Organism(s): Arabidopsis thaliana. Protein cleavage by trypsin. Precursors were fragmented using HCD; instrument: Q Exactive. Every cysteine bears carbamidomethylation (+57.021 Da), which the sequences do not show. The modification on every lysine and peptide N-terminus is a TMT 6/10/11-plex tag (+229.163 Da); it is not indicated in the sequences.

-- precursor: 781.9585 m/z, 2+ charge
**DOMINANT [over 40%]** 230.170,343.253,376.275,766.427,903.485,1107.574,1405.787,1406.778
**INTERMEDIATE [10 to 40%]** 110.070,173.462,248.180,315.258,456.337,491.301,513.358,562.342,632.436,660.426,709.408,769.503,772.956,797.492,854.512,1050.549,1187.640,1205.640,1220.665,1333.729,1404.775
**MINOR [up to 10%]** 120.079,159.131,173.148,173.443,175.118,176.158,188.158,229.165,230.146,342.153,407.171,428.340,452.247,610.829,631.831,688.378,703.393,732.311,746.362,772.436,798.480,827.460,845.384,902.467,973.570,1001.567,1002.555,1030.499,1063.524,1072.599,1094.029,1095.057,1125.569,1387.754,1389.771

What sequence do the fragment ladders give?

Since the precursor at m/z 781.9585 has charge 2+, its neutral mass is 1561.902 Da.

Reading from the C-terminal end, the y series starts at water plus a proton (19.018):
y1 376.275: +357.257 = K(+229.16)
y2 491.301: +115.026 = D
y3 562.342: +71.041 = A
y4 709.408: +147.066 = F
y5 766.427: +57.019 = G
y6 903.485: +137.058 = H
y7 1050.549: +147.064 = F
y8 1107.574: +57.025 = G
y9 1220.665: +113.091 = L/I
What remains between the final y ion and the whole peptide (MH+)? 342.24 = L/I with the terminal +229.16

From the N-terminus, the b series, with one proton (1.007) as its origin:
b1 343.253: +342.246 = L/I with the terminal +229.16
b2 456.337: +113.084 = L/I
b3 513.358: +57.021 = G
b4 660.426: +147.068 = F
b5 797.492: +137.066 = H
b6 854.512: +57.020 = G
b7 1001.567: +147.055 = F
b 1187.640: +186.073 = a gap, perhaps W, or A + D, or E + G
How far from the last b ion to MH+ minus water? 357.26 = K(+229.16)

The matching sequence is IIGFHGFADK, which has a calculated mass of 1561.902 Da. Note that the steps do not separate L from I.

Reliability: 0.99
Fragment ions: 376.275: y1, 491.301: y2, 562.342: y3, 709.408: y4, 766.427: y5, 903.485: y6, 452.247: y6++, 1050.549: y7, 1107.574: y8, 1220.665: y9, 610.829: y9++, 343.253: b1, 456.337: b2, 513.358: b3, 660.426: b4, 797.492: b5, 854.512: b6, 1001.567: b7, 1187.640: b9, 315.258: a1, 428.340: a2, 632.436: a4, 772.956: parent-H2O++, 342.153: int(GFH), 110.070: imm(H), 120.079: imm(F), 230.170: tag ion